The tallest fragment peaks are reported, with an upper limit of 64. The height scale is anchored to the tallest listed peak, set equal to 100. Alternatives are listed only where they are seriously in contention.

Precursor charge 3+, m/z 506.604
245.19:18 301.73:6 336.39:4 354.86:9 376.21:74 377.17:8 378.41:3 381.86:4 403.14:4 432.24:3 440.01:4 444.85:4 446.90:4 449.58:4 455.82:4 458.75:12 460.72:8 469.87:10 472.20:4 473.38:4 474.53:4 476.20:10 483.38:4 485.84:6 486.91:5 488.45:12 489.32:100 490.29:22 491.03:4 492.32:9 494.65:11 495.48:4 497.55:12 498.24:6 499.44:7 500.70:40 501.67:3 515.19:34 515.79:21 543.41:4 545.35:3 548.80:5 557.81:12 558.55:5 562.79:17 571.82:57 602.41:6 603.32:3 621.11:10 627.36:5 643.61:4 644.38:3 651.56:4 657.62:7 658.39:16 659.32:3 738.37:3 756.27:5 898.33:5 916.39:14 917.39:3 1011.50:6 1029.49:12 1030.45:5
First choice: EFHGLGDC[Carbamidomethyl]IIK[TMT6plex], 98%
PTMs: carbamidomethylation on C8 and a TMT 6/10/11-plex tag on K11
Share of listed intensity explained: 61%
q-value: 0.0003
Source protein: ADP/ATP translocase 1 (SLC25A4, P12235)
Protein positions: 153-163
Peak labels: y2+ 489.32, y1+ 376.21, b10++ 571.82, parent-H2O+++ 500.70, b9++ 515.19, y2+ isotope 490.29, y2++ 245.19, b10-H2O++ 562.79, b8+ 916.39, b8++ or y6-H2O++ 458.75, b9+ 1029.49, y9++ 621.11, y1+ isotope 377.17, y3+ 602.41, b7+ 756.27, b9+ isotope 1030.45, b8+ isotope 917.39, y3+ isotope 603.32

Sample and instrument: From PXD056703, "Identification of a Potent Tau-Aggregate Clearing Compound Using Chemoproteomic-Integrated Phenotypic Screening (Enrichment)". The sample is from Homo sapiens. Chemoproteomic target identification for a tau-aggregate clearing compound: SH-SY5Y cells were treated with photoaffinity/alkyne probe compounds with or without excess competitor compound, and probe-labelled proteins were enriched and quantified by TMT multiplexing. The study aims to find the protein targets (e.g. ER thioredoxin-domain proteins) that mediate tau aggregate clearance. Sample conditions: strain: SH-SY5Y; material: cell lysate; extract: streptavidin enrichment of probe-labelled proteins. The protease here was trypsin. Tandem mass spectra were obtained on Orbitrap Fusion Lumos by means of CID fragmentation. Fragment masses are of low resolution, good to about 0.5 m/z.